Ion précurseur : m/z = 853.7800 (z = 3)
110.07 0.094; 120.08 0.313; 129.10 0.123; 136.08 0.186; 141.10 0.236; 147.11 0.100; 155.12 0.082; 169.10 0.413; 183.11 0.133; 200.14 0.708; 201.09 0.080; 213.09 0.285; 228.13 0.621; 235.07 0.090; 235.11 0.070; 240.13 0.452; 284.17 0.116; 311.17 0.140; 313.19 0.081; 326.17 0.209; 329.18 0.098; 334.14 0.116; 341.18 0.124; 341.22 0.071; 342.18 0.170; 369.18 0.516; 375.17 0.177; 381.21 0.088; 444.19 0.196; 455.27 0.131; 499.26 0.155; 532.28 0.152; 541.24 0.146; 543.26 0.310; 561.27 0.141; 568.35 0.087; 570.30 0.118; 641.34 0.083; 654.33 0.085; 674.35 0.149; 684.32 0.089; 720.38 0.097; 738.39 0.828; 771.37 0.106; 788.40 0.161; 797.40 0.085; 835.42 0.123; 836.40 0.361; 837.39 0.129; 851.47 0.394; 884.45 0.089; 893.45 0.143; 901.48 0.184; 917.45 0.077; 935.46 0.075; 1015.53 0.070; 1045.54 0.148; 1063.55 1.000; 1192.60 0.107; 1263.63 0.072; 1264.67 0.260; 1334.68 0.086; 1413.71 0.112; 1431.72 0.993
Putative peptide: NIM[Oxidation]SVLNLNIPAAEPDLPAASQHK
Estimated probability: 99%
Theoretical neutral mass: 2558.3163 Da; Intensity explained: 78%; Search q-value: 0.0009; Residues whose order the peaks leave open: N1-I2, S4-V5, P15-D16, S21-Q22
Annotated peaks:
- y10+, 1063.55
- y14+, 1431.72
- y7+, 738.39
- a2+, 200.14
- b2+, 228.13
- internal PAAE, 369.18
- internal PAA, 240.13
- internal PA, 169.10
- y8+, 851.47
- b5-H2O+, 543.26
- internal PD, 213.09
- internal PA-CO, 141.10
- internal PDL, 326.17
- b4-H2O+, 444.19
- b8+, 901.48
- b3+, 375.17
- internal NLN, 342.18
- b7+, 788.40
- y4+, 499.26
- y10++, 532.28
- b6+, 674.35
- y10-H2O+, 1045.54
- b5+, 561.27
- b3-CH4SO+, 311.17
- y1-H2O+, 129.10
- y5+, 570.30
- y2+, 284.17
- internal M[Oxidation]SV, 334.14
- y14-H2O+, 1413.71
- y11+, 1192.60
- b7-NH3+, 771.37
- y1+, 147.11
- y7-H2O+, 720.38
- imm H, 110.07
- internal M[Oxidation]S, 235.07
- b8-NH3+, 884.45
- y13+, 1334.68
- y6+, 641.34
- internal AE, 201.09
- y12+, 1263.63
- internal LNL, 341.22
- b9+, 1015.53

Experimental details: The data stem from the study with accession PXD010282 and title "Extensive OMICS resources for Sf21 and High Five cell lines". Organisms in this study: Spodoptera frugiperda and Trichoplusia ni. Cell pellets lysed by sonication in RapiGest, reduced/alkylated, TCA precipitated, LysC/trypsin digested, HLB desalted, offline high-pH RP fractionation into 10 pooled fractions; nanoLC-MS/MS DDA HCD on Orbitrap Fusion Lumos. Cleaved with trypsin. The software merged each recognised isotope cluster into one peak at charge 1.